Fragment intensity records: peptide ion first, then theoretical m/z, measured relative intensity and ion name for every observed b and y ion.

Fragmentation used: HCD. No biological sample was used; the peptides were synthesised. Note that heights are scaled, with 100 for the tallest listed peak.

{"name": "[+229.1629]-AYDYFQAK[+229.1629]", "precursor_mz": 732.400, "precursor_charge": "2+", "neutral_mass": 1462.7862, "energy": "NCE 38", "peak_list": [[301.2073, 49, "b1"], [376.2757, 41, "y1"], [447.3128, 37, "y2"], [464.2707, 20, "b2"], [575.3714, 22, "y3"], [579.2976, 100, "b3"], [722.4398, 17, "y4"], [742.3609, 26, "b4"], [885.5032, 25, "y5"], [889.4293, 18, "b5"], [1000.5301, 8, "y6"], [1017.4879, 16, "b6"], [1088.5250, 6, "b7"], [1163.5934, 8, "y7"]]}

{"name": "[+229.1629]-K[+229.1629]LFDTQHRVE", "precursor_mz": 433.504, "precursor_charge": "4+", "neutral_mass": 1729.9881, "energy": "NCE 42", "peak_list": [[148.0604, 9, "y1"], [247.1288, 4, "y2"], [270.6481, 12, "y4 2+"], [294.2177, 67, "b1 2+"], [350.7597, 80, "b2 2+"], [403.2299, 30, "y3"], [424.2939, 34, "b3 2+"], [481.8074, 100, "b4 2+"], [532.3312, 5, "b5 2+"], [540.2889, 39, "y4"], [587.4281, 3, "b1"], [596.3605, 3, "b6 2+"], [668.3475, 5, "y5"], [769.3951, 3, "y6"], [884.4221, 2, "y7"], [962.6075, 2, "b4"]]}

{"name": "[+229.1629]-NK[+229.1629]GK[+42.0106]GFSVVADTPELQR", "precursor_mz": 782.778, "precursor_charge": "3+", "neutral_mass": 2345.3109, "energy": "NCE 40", "peak_list": [[175.1190, 60, "y1"], [303.1775, 12, "y2"], [344.2131, 23, "b1"], [351.2392, 7, "b2 2+"], [379.7499, 5, "b3 2+"], [416.2616, 36, "y3"], [464.8026, 33, "b4 2+"], [493.3134, 49, "b5 2+"], [566.8476, 56, "b6 2+"], [610.3636, 90, "b7 2+"], [642.3569, 37, "y5"], [659.8978, 30, "b8 2+"], [701.4710, 4, "b2"], [709.4320, 18, "b9 2+"], [743.4046, 100, "y6"], [744.9506, 5, "b10 2+"], [758.4925, 6, "b3"], [802.4641, 19, "b11 2+"], [858.4316, 12, "y7"], [928.5980, 6, "b4"], [929.4687, 18, "y8"], [985.6195, 4, "b5"], [1028.5371, 16, "y9"], [1127.6055, 7, "y10"], [1132.6879, 6, "b6"], [1214.6376, 4, "y11"], [1219.7200, 4, "b7"], [1418.7274, 4, "y13"]]}

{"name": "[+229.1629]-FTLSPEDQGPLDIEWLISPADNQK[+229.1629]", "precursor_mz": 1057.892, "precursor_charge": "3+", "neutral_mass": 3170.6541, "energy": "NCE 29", "peak_list": [[376.2757, 11, "y1"], [377.2386, 3, "b1"], [451.2507, 20, "y6 2+"], [478.2863, 3, "b2"], [494.7667, 10, "y7 2+"], [504.3343, 5, "y2"], [591.3704, 16, "b3"], [618.3773, 15, "y3"], [678.4024, 41, "b4"], [700.8904, 2, "y10 2+"], [733.4042, 8, "y4"], [804.4413, 5, "y5"], [901.4941, 95, "y6"], [904.4977, 13, "b6"], [988.5261, 100, "y7"], [1019.5247, 21, "b7"], [1101.6101, 48, "y8"], [1147.5833, 39, "b8"], [1204.6047, 34, "b9"], [1214.6942, 16, "y9"], [1400.7736, 8, "y10"], [1414.7416, 10, "b11"], [1529.7686, 20, "b12"], [1642.8525, 10, "b13"], [1771.8951, 15, "b14"], [1957.9745, 3, "b15"]]}

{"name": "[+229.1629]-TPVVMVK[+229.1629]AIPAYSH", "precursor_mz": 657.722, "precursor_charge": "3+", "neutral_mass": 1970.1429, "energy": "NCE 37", "peak_list": [[156.0768, 100, "y1"], [243.1088, 48, "y2"], [331.2179, 44, "b1"], [406.1721, 10, "y3"], [428.2707, 1, "b2"], [477.2092, 3, "y4"], [527.3391, 11, "b3"], [574.2620, 23, "y5"], [607.3907, 25, "b7 2+"], [626.4075, 13, "b4"], [642.9093, 63, "b8 2+"], [699.4514, 61, "b9 2+"], [747.9777, 3, "b10 2+"], [757.4479, 6, "b5"], [783.4963, 18, "b11 2+"], [856.5164, 4, "b6"], [865.0280, 6, "b12 2+"], [908.5440, 5, "b13 2+"]]}

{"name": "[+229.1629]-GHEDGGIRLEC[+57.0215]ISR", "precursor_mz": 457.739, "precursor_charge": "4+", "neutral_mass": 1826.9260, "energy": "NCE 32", "peak_list": [[175.1190, 12, "y1"], [212.6289, 33, "b2 2+"], [262.1510, 7, "y2"], [268.1365, 1, "y4 2+"], [277.1502, 16, "b3 2+"], [287.1917, 10, "b1"], [334.6637, 38, "b4 2+"], [363.1744, 3, "b5 2+"], [375.2350, 6, "y3"], [391.6852, 6, "b6 2+"], [424.2506, 58, "b2"], [431.8965, 2, "b10 3+"], [448.2272, 3, "b7 2+"], [467.2504, 5, "y7 2+"], [485.2400, 3, "b11 3+"], [514.5878, 4, "y13 3+"], [523.7924, 4, "y8 2+"], [535.2657, 11, "y4"], [552.3032, 12, "y9 2+"], [553.2932, 4, "b3"], [580.8138, 100, "y10 2+"], [638.3273, 73, "y11 2+"], [647.3411, 2, "b10 2+"], [664.3083, 7, "y5"], [702.8486, 29, "y12 2+"], [727.3564, 4, "b11 2+"], [777.3923, 7, "y6"], [782.3630, 1, "b6"]]}

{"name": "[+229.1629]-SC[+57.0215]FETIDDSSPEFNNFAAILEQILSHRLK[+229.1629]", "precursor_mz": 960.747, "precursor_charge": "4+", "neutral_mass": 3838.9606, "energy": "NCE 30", "peak_list": [[376.2757, 12, "y1"], [435.2796, 6, "y5 2+"], [477.2329, 3, "b2"], [489.3598, 3, "y2"], [612.3929, 6, "y8 2+"], [624.3013, 6, "b3"], [676.9142, 12, "y9 2+"], [733.4562, 33, "y10 2+"], [748.4336, 3, "y17 3+"], [753.3439, 27, "b4"], [789.9983, 30, "y11 2+"], [823.7987, 67, "y19 3+"], [825.5168, 45, "y12 2+"], [852.8094, 9, "y20 3+"], [854.3916, 42, "b5"], [861.0354, 79, "y13 2+"], [869.5519, 6, "y5"], [934.5696, 42, "y14 2+"], [967.4756, 33, "b6"], [991.5911, 33, "y15 2+"], [1048.6125, 45, "y16 2+"], [1082.5026, 18, "b7"], [1122.1467, 27, "y17 2+"], [1186.6680, 12, "y18 2+"], [1197.5295, 24, "b8"], [1235.1945, 100, "y19 2+"], [1278.7104, 12, "y20 2+"], [1284.5615, 21, "b9"], [1322.2264, 6, "y21 2+"], [1371.5936, 61, "b10"], [1437.2534, 3, "y23 2+"], [1597.6890, 6, "b12"]]}

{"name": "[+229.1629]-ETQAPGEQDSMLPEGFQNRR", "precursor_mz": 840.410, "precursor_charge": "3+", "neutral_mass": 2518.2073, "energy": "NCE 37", "peak_list": [[175.1190, 19, "y1"], [331.2201, 11, "y2"], [359.2128, 19, "b1"], [389.2094, 33, "y6 2+"], [460.2605, 10, "b2"], [502.2570, 22, "y8 2+"], [558.7991, 5, "y9 2+"], [588.3190, 40, "b3"], [624.3193, 3, "y10 2+"], [659.3562, 100, "b4"], [667.8353, 65, "y11 2+"], [725.3488, 3, "y12 2+"], [777.4114, 7, "y6"], [789.3781, 6, "y13 2+"], [813.4304, 9, "b6"], [930.9365, 12, "y16 2+"], [942.4730, 19, "b7"], [966.4551, 5, "y17 2+"], [1003.5068, 12, "y8"], [1081.0082, 7, "y19 2+"], [1173.0551, 3, "b19 2+"], [1185.5585, 11, "b9"], [1272.5906, 3, "b10"], [1334.6633, 3, "y11"]]}

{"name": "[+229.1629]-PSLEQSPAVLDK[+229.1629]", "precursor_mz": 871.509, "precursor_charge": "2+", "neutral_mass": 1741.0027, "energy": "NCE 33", "peak_list": [[327.2230, 1, "b1"], [376.2757, 100, "y1"], [414.2550, 19, "b2"], [491.3027, 19, "y2"], [527.3391, 17, "b3"], [604.3867, 20, "y3"], [656.3817, 29, "b4"], [703.4551, 6, "y4"], [774.4922, 3, "y5"], [784.4402, 24, "b5"], [958.5771, 14, "y7"], [968.5250, 1, "b7"], [1039.5621, 6, "b8"], [1086.6356, 6, "y8"], [1138.6306, 7, "b9"], [1215.6782, 5, "y9"], [1251.7146, 3, "b10"], [1328.7623, 1, "y10"], [1366.7416, 10, "b11"], [1415.7943, 1, "y11"]]}

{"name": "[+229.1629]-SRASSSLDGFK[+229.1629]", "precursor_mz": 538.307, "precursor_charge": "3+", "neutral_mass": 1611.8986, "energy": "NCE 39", "peak_list": [[237.1553, 10, "b2 2+"], [262.1757, 3, "y2 2+"], [272.6739, 2, "b3 2+"], [316.1899, 3, "b4 2+"], [317.2022, 1, "b1"], [359.7059, 4, "b5 2+"], [376.2757, 47, "y1"], [403.2219, 19, "b6 2+"], [459.7639, 8, "b7 2+"], [473.3033, 2, "b2"], [517.2774, 100, "b8 2+"], [523.3442, 14, "y2"], [544.3405, 1, "b3"], [545.7881, 14, "b9 2+"], [580.3656, 71, "y3"], [619.3223, 5, "b10 2+"], [695.3926, 32, "y4"], [718.4045, 1, "b5"], [805.4365, 4, "b6"], [808.4766, 4, "y5"], [895.5087, 2, "y6"], [918.5206, 2, "b7"], [1033.5476, 7, "b8"], [1090.5690, 3, "b9"], [1237.6375, 1, "b10"]]}

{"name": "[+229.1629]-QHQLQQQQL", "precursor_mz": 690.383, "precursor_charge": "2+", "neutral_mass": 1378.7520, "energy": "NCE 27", "peak_list": [[260.1605, 14, "y2"], [358.2288, 5, "b1"], [368.7188, 2, "b4 2+"], [388.2191, 9, "y3"], [432.7481, 10, "b5 2+"], [495.2877, 10, "b2"], [496.7774, 25, "b6 2+"], [516.2776, 7, "y4"], [560.8067, 67, "b7 2+"], [623.3463, 14, "b3"], [624.8359, 100, "b8 2+"], [644.3362, 5, "y5"], [736.4304, 21, "b4"], [757.4203, 3, "y6"], [864.4889, 26, "b5"], [885.4789, 2, "y7"], [992.5475, 18, "b6"], [1022.5378, 1, "y8"], [1120.6061, 13, "b7"]]}

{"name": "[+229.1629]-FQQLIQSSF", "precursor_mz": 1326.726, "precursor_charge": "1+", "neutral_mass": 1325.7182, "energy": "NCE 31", "peak_list": [[377.2386, 14, "b1"], [505.2972, 25, "b2"], [633.3558, 70, "b3"], [746.4398, 100, "b4"], [859.5239, 70, "b5"], [987.5825, 43, "b6"], [1074.6145, 17, "b7"], [1161.6465, 7, "b8"]]}

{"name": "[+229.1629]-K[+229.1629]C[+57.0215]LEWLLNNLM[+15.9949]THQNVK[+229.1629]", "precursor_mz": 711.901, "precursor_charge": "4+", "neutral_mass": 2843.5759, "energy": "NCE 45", "peak_list": [[294.2177, 3, "b1 2+"], [374.2330, 12, "b2 2+"], [376.2757, 68, "y1"], [427.7559, 8, "y5 2+"], [430.7751, 12, "b3 2+"], [475.3441, 23, "y2"], [478.2798, 2, "y6 2+"], [495.2964, 100, "b4 2+"], [587.4281, 7, "b1"], [588.3360, 95, "b5 2+"], [589.3871, 40, "y3"], [619.3398, 1, "y13 3+"], [644.8781, 88, "b6 2+"], [701.4200, 42, "b7 2+"], [717.4457, 33, "y4"], [747.4587, 5, "b2"], [758.4415, 37, "b8 2+"], [815.4630, 22, "b9 2+"], [854.5046, 11, "y5"], [860.5428, 5, "b3"], [872.0050, 3, "b10 2+"], [955.5522, 8, "y6"], [989.5854, 31, "b4"], [1175.6647, 10, "b5"], [1288.7488, 8, "b6"], [1401.8329, 3, "b7"], [1515.8757, 1, "b8"]]}

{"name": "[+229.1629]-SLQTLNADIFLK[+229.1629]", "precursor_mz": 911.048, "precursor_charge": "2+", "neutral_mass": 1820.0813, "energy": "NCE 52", "peak_list": [[317.2022, 100, "b1"], [376.2757, 23, "y1"], [430.2863, 45, "b2"], [489.3598, 9, "y2"], [558.3448, 55, "b3"], [636.4282, 4, "y3"], [659.3926, 20, "b4"], [749.5123, 1, "y4"], [772.4766, 5, "b5"], [886.5195, 4, "b6"], [1072.5836, 3, "b8"]]}